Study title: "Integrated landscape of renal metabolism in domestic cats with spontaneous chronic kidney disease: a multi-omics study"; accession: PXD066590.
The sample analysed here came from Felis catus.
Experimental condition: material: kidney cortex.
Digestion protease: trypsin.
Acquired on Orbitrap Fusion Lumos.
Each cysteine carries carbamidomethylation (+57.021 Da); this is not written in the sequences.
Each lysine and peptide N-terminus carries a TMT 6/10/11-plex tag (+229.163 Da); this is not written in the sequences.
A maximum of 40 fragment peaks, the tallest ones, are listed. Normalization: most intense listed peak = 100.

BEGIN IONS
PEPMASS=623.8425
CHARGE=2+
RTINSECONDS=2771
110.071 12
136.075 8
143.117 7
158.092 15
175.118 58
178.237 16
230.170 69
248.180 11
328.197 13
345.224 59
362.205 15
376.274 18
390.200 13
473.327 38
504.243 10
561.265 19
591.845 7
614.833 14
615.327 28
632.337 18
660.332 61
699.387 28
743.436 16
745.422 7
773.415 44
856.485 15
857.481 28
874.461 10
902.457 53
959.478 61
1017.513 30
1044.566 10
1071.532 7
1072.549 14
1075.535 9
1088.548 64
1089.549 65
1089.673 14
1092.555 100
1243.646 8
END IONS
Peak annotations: y1-NH3 at 158.092, y1 at 175.118, intact tag at 230.170, y3-NH3 at 328.197, y3 at 345.224, a1 at 362.205, b1 at 390.200, b2 at 504.243, b3 at 561.265, precursor-H2O(2+) at 614.833, precursor-NH3(2+) at 615.327, a4 at 632.337, b4 at 660.332, y7 at 743.436, a5 at 745.422, b5 at 773.415, y8 at 857.481, a6 at 874.461, b6 at 902.457, b7 at 959.478
Match: CNGVLEGIR
P(correct): 0.99
Competing matches: n/a
Formula: C49[13C]4H92N15[15N]O16S
Precursor error: +0.2 ppm
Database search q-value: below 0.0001